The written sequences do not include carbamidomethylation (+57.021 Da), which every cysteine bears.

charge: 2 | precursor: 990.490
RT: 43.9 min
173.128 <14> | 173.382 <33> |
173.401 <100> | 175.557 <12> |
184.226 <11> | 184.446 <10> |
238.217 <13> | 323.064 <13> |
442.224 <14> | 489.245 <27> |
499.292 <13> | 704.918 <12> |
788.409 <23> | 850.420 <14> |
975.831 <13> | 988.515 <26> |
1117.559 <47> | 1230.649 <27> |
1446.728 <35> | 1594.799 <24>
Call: TVGEFSELESLWIQEGR
Probability: 90%
Chemical formula: C88H134N22O30 | Calculated monoisotopic mass: 1978.9636 Da | Intensity explained: 41% | Backbone bonds with an ion: 6 of 16 | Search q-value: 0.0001 | Organism: Ferrimicrobium acidiphilum
Identified fragments:
m/z 173.128: a2
m/z 489.245: y4
m/z 788.409: y6
m/z 988.515: y8
m/z 1117.559: y9
m/z 1230.649: y10
m/z 1446.728: y12

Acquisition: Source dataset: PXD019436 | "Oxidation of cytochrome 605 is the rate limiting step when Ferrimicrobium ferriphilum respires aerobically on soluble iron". Sample species: Ferrimicrobium acidiphilum DSM 19497. Protease: trypsin. Instrument: Orbitrap Fusion (fragmentation by HCD).